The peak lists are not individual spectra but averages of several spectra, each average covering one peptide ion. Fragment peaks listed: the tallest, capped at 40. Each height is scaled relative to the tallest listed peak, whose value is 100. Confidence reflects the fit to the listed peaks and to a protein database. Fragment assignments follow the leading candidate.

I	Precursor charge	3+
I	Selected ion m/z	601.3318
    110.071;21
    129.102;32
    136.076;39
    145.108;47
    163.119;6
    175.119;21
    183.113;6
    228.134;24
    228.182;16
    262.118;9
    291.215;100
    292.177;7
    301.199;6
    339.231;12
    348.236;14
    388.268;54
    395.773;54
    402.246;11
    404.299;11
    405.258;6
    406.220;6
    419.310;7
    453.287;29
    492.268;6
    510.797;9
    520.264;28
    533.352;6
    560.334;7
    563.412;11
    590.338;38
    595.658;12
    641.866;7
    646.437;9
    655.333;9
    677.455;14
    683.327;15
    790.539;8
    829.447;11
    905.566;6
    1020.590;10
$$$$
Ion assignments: 291.22 [y1 +K(itraq4)], 563.41 [y2 +K(itraq4)], 677.46 [y3 +N], 339.23 [y3++], 790.54 [y4 +I], 395.77 [y4++], 905.57 [y5 +D], 453.29 [y5++], 1020.59 [y6 +D], 510.80 [y6++], 560.33 [y7++ +V], 641.87 [y8++ +Y], 292.18 [b1 +(itraq4)-F], 406.22 [b2 +N], 520.26 [b3 +N], 683.33 [b4 +Y], 492.27 [a3], 655.33 [a4], 595.66 [parent-NH3+++], 228.13 [internal IN], 136.08 [Imm-Y], 145.11 [cleaved tag]
Peptide: (itraq4)-FNNYVDDINK(itraq4)K(itraq4) (confidence 0.99)
Modifications: an iTRAQ 4-plex tag on the N-terminus, an iTRAQ 4-plex tag on K10 and an iTRAQ 4-plex tag on K11
Formula: C73[13C]9H128N19[15N]3O23
Bond coverage: 10 of 10
Order not shown by the fragments: none

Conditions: Taxonomy: Plasmodium falciparum. The peptide ions were fragmented by HCD.